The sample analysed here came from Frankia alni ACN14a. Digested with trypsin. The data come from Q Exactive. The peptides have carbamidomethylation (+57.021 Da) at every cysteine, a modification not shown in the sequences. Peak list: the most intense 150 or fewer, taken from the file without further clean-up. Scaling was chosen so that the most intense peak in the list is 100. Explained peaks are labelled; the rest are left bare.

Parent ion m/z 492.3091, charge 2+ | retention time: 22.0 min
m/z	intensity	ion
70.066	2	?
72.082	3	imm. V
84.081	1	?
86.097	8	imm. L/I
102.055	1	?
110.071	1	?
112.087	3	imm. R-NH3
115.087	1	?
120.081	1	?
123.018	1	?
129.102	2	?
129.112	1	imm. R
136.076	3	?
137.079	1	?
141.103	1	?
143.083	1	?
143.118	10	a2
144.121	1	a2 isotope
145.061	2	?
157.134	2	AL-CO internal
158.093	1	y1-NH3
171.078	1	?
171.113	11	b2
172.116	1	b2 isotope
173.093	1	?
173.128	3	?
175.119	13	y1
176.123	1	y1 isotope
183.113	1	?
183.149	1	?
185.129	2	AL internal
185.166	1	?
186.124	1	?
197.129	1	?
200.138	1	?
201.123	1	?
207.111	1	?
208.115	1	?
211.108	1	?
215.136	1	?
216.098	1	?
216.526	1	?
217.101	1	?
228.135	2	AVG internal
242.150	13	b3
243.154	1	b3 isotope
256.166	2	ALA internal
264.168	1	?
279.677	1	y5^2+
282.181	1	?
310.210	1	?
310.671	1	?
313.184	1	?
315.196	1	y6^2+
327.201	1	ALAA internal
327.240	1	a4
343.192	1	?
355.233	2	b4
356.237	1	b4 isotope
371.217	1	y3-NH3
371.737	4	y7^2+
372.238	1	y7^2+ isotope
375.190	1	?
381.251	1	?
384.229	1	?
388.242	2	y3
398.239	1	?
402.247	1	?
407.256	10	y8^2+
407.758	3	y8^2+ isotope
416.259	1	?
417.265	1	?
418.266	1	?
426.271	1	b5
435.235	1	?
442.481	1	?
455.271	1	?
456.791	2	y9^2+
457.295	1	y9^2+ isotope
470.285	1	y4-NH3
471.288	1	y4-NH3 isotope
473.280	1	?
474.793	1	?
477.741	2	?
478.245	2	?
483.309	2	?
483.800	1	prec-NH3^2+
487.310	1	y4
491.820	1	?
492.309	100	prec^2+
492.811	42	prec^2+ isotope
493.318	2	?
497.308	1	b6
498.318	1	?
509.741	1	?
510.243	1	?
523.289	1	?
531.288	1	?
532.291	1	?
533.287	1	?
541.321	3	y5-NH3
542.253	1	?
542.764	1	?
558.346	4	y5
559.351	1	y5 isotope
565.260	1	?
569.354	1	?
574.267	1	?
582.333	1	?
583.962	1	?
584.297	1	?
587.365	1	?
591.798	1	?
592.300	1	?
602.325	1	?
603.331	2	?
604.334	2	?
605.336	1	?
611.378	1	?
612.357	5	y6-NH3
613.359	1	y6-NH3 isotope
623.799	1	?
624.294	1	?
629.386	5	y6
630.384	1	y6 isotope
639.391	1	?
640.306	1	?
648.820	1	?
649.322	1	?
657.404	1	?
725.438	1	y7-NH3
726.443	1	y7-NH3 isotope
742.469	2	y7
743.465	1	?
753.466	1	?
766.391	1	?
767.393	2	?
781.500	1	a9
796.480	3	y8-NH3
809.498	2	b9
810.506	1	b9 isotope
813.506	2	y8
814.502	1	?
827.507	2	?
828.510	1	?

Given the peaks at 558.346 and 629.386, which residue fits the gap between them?
The residue mass of alanine (A) is 71.037, which matches the gap of 71.040.

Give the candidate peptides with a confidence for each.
{"AVALAAVGRR": 0.99}
Likely interfering peptide: SGAYADGIAR [z=2] - 145.061 [b2], 216.098 [b3], 416.259 [y4], 531.288 [y5], 602.325 [y6]